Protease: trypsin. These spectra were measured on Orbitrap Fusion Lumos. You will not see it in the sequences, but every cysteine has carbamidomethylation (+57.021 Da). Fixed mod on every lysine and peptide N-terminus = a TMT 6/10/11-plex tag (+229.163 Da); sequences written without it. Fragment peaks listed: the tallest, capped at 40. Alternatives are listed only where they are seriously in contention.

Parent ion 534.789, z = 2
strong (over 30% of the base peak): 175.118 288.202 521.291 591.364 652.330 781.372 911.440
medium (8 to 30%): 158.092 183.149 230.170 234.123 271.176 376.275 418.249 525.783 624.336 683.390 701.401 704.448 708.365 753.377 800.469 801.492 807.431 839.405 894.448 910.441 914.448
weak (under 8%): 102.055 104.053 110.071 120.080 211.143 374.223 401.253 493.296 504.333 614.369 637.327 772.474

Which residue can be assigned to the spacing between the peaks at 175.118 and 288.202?
The spacing comes out at 113.084. That corresponds to leucine or isoleucine (L/I), residue mass 113.084.

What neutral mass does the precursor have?
Computed: 1067.563 Da. Method: (m/z − 1.00728) × 2.

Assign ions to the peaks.
imm(E) 102.055; imm(M) 104.053; imm(F) 120.080; y1-NH3 158.092; y1 175.118; cleaved tag 230.170; y2-NH3 271.176; y2 288.202; b2 374.223; a3 493.296; b3 521.291; precursor-H2O²⁺ 525.783; a4 624.336; b4 652.330; a5 753.377; b5 781.372; b6 894.448

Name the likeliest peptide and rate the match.
GSFMELR 95%

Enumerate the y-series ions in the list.
y1 and y2.

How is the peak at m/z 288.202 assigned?
What appears at m/z 288.202 is y2, namely the last 2 residues (LR), charge 1+.